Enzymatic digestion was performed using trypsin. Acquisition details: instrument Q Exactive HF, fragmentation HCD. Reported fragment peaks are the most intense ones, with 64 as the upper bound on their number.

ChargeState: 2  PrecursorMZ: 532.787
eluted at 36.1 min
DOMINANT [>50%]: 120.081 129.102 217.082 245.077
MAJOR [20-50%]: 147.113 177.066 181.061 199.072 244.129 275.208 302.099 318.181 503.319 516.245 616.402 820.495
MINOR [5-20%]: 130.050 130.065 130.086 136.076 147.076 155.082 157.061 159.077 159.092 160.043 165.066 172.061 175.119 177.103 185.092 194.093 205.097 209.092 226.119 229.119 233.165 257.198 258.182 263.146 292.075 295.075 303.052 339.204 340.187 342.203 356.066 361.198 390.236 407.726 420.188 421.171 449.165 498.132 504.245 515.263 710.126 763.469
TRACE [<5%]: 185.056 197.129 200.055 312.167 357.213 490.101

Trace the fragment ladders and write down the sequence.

With m/z 532.787 and charge 2+, the precursor has a neutral mass of 1063.559 Da.

y series, C-terminal end first, starting from the mass of water plus a proton (19.018):
y1 147.113: +128.095 = K
y2 275.208: +128.095 = K
y3 390.236: +115.028 = D
y4 503.319: +113.083 = L/I
y5 616.402: +113.083 = L/I
y6 763.469: +147.067 = F
y7 820.495: +57.026 = G
From the final y ion to the full peptide (MH+): 244.07 = a mass that would fit D + E, or M(+15.99) + P

Here is the b series, read from the N-terminus and starting from a proton (1.007):
b2 245.077: +244.070 = a mass that would fit D + E, or M(+15.99) + P
b3 302.099: +57.022 = G
b4 449.165: +147.066 = F

These singly charged ions give only part of the sequence: [244.070]GFLLDKK. L is written for L/I.

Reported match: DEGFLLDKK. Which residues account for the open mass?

DE weighs 244.070, for the gap of 244.070.
Its calculated mass is 1063.555 Da, and the precursor gives 1063.559.

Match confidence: very strong
Peak labels: y1-H2O 129.102, a2 217.082, imm. F 120.081, b2 245.077, y2 275.208, b3 302.099, y7 820.495, y5 616.402, GFL internal 318.181, DK internal 244.129, y4 503.319, y1 147.113, GF-CO internal 177.103, y3 390.236, GF internal 205.097, y1-NH3 130.086, a4 421.171, LLD internal 342.203, y6 763.469, y2-H2O 257.198, b4 449.165, LD internal 229.119, y2-NH3 258.182, LDK internal 357.213